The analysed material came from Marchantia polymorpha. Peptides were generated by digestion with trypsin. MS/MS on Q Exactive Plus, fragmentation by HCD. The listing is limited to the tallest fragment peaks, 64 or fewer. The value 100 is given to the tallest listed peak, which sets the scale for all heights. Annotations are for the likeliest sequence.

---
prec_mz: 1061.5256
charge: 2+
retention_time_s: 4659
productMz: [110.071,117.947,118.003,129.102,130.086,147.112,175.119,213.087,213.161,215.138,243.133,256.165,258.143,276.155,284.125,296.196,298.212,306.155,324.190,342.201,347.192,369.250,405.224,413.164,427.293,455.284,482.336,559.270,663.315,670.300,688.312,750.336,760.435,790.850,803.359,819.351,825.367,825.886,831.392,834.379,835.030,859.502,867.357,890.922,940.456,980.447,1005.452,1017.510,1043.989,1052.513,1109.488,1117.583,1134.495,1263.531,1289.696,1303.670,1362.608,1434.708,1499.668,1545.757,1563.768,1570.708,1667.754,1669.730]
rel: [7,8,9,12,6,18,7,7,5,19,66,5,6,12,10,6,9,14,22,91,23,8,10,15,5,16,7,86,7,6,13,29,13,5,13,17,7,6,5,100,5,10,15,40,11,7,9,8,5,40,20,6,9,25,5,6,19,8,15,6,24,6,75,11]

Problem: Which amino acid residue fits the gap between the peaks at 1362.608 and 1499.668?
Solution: Peak-to-peak difference 137.060; matches histidine (H), residue mass 137.059.

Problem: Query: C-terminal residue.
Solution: K, that is, lysine.

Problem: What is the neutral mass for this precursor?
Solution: 2121.037 Da, found by subtracting 1.00728 from the m/z and multiplying the difference by 2.

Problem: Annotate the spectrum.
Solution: y1 +K (147.11), y2 +E (276.16), y3 +A (347.19), y5 +PD (559.27), y6 +E (688.31), y7 +M (819.35), y9 +SV (1005.45), y10 +E (1134.50), y11 +E (1263.53), y12 +V (1362.61), y13 +H (1499.67), y13(2+) (750.34), y14 +A (1570.71), y15 +P (1667.75), y15(2+) (834.38), y16(2+) +L (890.92), y17(2+) +V (940.46), b2 +EI (243.13), b3 +V (342.20), b4 +L (455.28), b7 +PAH (760.44), b8 +V (859.50), b10 +EE (1117.58), b14 (1563.77), y1-18 (129.10), y1-17 (130.09), y2-18 (258.14), y6-18 (670.30), y15-18(2+) (825.37), b3-18 (324.19), b14-18 (1545.76), a2 (215.14), a4 (427.29), precursor-18(2+) (1052.51), internal PD (213.09), internal IV (213.16), internal PDA (284.13), internal PAH (306.16), internal PAHV (405.22), internal EPDA (413.16), immonium H (110.07)

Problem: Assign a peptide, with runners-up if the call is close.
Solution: EIVLPAHVEESVMEPDAEK
Conf.: confident

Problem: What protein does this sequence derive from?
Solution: Uncharacterized protein (AXG93_2381s1380, A0A176VQ56), residues 833 to 851.